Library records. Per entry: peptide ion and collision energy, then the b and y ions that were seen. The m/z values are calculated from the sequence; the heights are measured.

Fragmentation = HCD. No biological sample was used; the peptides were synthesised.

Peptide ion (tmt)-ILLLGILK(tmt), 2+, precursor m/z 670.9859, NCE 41
343.254 ... 96 = b1, 376.276 ... 67 = y1, 456.338 ... 100 = b2, 489.360 ... 56 = y2, 569.422 ... 83 = b3, 602.444 ... 15 = y3,
659.465 ... 68 = y4, 682.506 ... 34 = b4, 739.528 ... 50 = b5, 772.549 ... 42 = y5, 852.612 ... 21 = b6, 885.633 ... 27 = y6,
965.696 ... 6 = b7, 998.718 ... 27 = y7

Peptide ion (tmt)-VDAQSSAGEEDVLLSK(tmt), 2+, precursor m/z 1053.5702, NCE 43
329.239 ... 28 = b1, 376.276 ... 37 = y1, 444.266 ... 100 = b2, 463.308 ... 50 = y2, 515.303 ... 30 = b3, 576.392 ... 17 = y3,
643.361 ... 31 = b4, 689.476 ... 18 = y4, 730.393 ... 20 = b5, 788.544 ... 11 = y5, 817.425 ... 15 = b6, 888.462 ... 12 = b7,
903.571 ... 7 = y6, 945.484 ... 12 = b8, 1074.526 ... 10 = b9, 1318.596 ... 22 = b11

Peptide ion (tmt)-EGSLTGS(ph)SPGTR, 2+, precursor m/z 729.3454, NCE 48
175.119 ... 100 = y1, 276.167 ... 7 = y2, 333.188 ... 5 = y3, 359.213 ... 47 = b1, 416.234 ... 30 = b2, 430.241 ... 46 = y4,
503.266 ... 92 = b3, 517.273 ... 11 = y5, 616.350 ... 43 = b4, 717.398 ... 16 = b5, 774.419 ... 7 = b6

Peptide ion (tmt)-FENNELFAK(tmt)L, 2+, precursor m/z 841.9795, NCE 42
377.239 ... 63 = b1, 489.360 ... 48 = y2, 506.281 ... 58 = b2, 560.397 ... 50 = y3, 620.324 ... 34 = b3, 707.465 ... 43 = y4,
734.367 ... 39 = b4, 776.432 ... 7 = b9^2, 820.549 ... 21 = y5, 863.410 ... 100 = b5, 949.592 ... 7 = y6, 976.494 ... 45 = b6,
1063.635 ... 3 = y7, 1123.562 ... 25 = b7, 1177.678 ... 4 = y8, 1194.599 ... 14 = b8, 1306.720 ... 4 = y9

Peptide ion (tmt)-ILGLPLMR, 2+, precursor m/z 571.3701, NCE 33
175.119 ... 100 = y1, 306.159 ... 5 = y2, 343.254 ... 76 = b1, 419.243 ... 1 = y3, 456.338 ... 32 = b2, 513.360 ... 25 = b3,
516.296 ... 17 = y4, 626.444 ... 92 = b4, 629.380 ... 5 = y5, 686.402 ... 33 = y6, 723.497 ... 4 = b5, 799.486 ... 62 = y7,
836.581 ... 34 = b6, 967.621 ... 17 = b7

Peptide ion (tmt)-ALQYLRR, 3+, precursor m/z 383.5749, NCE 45
175.119 ... 70 = y1, 301.207 ... 100 = b1, 331.220 ... 1 = y2, 368.217 ... 2 = y5^2, 414.291 ... 32 = b2, 424.759 ... 2 = y6^2,
444.304 ... 2 = y3, 542.350 ... 10 = b3, 607.367 ... 1 = y4

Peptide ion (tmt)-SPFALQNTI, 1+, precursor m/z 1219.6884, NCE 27
317.202 ... 36 = b1, 347.193 ... 3 = y3, 475.251 ... 5 = y4, 561.323 ... 29 = b3, 588.335 ... 3 = y5, 632.361 ... 70 = b4,
745.445 ... 100 = b5, 873.503 ... 81 = b6, 903.493 ... 73 = y8, 987.546 ... 50 = b7, 1088.594 ... 57 = b8

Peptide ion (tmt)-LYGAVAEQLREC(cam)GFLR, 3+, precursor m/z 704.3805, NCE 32
175.119 ... 69 = y1, 288.203 ... 5 = y2, 343.254 ... 42 = b1, 435.271 ... 2 = y3, 469.237 ... 2 = y7^2, 492.293 ... 9 = y4,
506.318 ... 14 = b2, 525.779 ... 4 = y8^2, 563.339 ... 7 = b3, 589.809 ... 61 = y9^2, 634.376 ... 36 = b4, 652.324 ... 22 = y5,
654.330 ... 4 = y10^2, 665.888 ... 16 = b10^2, 689.848 ... 5 = y11^2, 730.409 ... 22 = b11^2, 733.445 ... 43 = b5, 739.383 ... 6 = y12^2,
774.901 ... 8 = y13^2, 781.366 ... 23 = y6, 803.412 ... 41 = y14^2, 804.482 ... 28 = b6, 810.424 ... 9 = b12^2, 838.935 ... 35 = b13^2,
884.944 ... 100 = y15^2, 912.469 ... 86 = b14^2, 933.524 ... 36 = b7, 969.011 ... 80 = b15^2, 1061.583 ... 7 = b8

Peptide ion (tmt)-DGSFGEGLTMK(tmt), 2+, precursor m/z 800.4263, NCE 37
345.197 ... 79 = b1, 376.276 ... 100 = y1, 402.219 ... 25 = b2, 489.251 ... 57 = b3, 507.316 ... 52 = y2, 608.364 ... 63 = y3,
636.319 ... 30 = b4, 693.341 ... 34 = b5, 721.448 ... 14 = y4, 778.469 ... 64 = y5, 822.383 ... 61 = b6, 879.405 ... 67 = b7,
907.512 ... 15 = y6, 964.534 ... 66 = y7, 992.489 ... 49 = b8, 1093.536 ... 34 = b9, 1111.602 ... 19 = y8, 1198.634 ... 9 = y9,
1224.577 ... 16 = b10, 1255.655 ... 38 = y10